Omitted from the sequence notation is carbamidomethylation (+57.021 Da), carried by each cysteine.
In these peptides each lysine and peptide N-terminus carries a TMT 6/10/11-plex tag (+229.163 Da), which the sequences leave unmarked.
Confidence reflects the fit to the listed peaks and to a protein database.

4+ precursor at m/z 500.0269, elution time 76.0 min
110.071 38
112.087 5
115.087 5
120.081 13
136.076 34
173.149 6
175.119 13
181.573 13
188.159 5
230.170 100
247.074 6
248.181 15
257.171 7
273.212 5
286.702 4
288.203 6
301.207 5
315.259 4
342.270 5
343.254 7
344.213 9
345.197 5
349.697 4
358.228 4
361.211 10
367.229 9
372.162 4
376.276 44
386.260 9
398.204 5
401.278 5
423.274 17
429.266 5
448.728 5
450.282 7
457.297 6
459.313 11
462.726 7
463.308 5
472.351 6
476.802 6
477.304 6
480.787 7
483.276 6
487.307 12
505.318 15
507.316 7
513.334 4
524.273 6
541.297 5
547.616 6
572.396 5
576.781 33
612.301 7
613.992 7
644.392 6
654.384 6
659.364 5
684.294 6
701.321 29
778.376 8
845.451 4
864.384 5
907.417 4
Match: MYRDELDALREK
Confidence: confident
Also possible: nothing close
Modified residues: only the fixed ones | Calculated monoisotopic mass: 1996.0817 Da | Explained intensity: 48% | Organism: Mus musculus | Order not shown by the fragments: L9-R10
Ions assigned: cleaved tag (230.170), y1+ (376.276), Imm-Y (136.076), b7++ (576.781), y5++ (423.274), y2+ (505.318), y2-H2O+ (487.307), b1+ (361.211), b4-NH3+ (778.376), b8++ (612.301), y6++ (480.787), b5++ (462.726), y3-NH3+ (644.392), b2+ (524.273), y9++ (659.364), b4++ (398.204), Imm-R-NH3 (112.087), b5-NH3+ (907.417)

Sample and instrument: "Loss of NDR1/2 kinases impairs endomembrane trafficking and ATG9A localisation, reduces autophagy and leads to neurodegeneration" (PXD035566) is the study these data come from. The sample was obtained from Mus musculus. Conditions of this sample: strain: C57BL/6J background; material: hippocampus; time: postnatal day 20; extract: total proteome (phospho-enrichment flow-through), high-pH reversed-phase fraction; tmt mix: 5 control and 5 Ndr1/2 double knockout hippocampi; fraction: high-pH fraction 4. Proteolytic enzyme: trypsin. Acquired on Orbitrap Eclipse with HCD.